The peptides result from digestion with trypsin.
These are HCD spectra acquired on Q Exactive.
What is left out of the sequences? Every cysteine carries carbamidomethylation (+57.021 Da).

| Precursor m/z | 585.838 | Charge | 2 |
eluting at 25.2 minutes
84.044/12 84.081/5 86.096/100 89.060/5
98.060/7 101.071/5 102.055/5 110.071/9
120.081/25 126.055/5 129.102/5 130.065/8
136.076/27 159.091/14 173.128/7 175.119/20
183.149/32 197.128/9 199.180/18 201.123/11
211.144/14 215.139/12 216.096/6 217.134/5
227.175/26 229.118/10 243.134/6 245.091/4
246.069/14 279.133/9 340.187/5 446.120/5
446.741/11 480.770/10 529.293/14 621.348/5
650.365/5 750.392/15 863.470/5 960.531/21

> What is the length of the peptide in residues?
Residue count: 9.

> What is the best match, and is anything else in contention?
{"IPPIELFWR": "99%"}

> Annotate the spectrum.
84.044 -> E-H2O immonium | 86.096 -> L/I immonium | 102.055 -> E immonium | 120.081 -> F immonium | 159.091 -> W immonium | 175.119 -> y(1) | 183.149 -> a(2) | 211.144 -> b(2) | 215.139 -> internal-IE-CO | 243.134 -> internal-IE | 340.187 -> internal-PIE | 480.770 -> y(7)++ | 529.293 -> y(8)++ | 621.348 -> y(4) | 750.392 -> y(5) | 863.470 -> y(6) | 960.531 -> y(7)

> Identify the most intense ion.
The ion L/I immonium accounts for m/z 86.096: the immonium ion of leucine or isoleucine.

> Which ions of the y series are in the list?
y1, y4, y5, y6, y7 and y8.

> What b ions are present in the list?
b2.